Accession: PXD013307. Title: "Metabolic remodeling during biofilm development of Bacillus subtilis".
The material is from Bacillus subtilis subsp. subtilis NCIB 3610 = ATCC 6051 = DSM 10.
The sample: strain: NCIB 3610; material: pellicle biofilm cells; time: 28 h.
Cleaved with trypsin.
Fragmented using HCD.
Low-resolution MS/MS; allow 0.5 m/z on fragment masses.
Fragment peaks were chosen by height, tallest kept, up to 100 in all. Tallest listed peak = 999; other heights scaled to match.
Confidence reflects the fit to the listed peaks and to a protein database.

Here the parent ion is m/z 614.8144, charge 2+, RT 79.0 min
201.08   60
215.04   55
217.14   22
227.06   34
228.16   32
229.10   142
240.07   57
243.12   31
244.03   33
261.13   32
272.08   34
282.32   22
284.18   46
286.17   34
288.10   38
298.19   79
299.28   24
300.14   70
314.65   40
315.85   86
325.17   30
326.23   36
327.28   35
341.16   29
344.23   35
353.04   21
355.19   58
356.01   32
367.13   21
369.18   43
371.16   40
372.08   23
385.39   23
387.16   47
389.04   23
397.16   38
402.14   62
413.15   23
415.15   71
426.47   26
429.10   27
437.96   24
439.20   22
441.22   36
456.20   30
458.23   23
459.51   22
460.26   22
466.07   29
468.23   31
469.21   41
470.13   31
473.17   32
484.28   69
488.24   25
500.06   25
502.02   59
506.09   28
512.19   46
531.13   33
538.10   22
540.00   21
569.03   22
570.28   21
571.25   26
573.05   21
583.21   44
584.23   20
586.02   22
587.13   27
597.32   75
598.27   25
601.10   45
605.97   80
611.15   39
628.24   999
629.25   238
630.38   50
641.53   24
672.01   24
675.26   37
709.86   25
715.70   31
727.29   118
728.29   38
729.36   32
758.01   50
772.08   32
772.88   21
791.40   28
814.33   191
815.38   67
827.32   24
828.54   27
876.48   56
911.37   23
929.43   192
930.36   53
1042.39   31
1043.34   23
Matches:
* ADLDSVPENIR, almost certain, 99%
Formula: C51H85N15O20; Error: +3.8 ppm; Neutral mass: 1227.614 Da; Specificity: one end was not made by the enzyme
Ions assigned:
mz,ion
288.10,y2
402.14,y3
531.13,y4
628.24,y5
727.29,y6
814.33,y7
929.43,y8
300.14,b3
415.15,b4
502.02,b5
601.10,b6
827.32,b8
911.37,y8-H2O
397.16,b4-H2O
583.21,b6-H2O
272.08,a3
584.23,b6-H2O iso1
629.25,y5 iso1
728.29,y6 iso1
815.38,y7 iso1
930.36,y8 iso1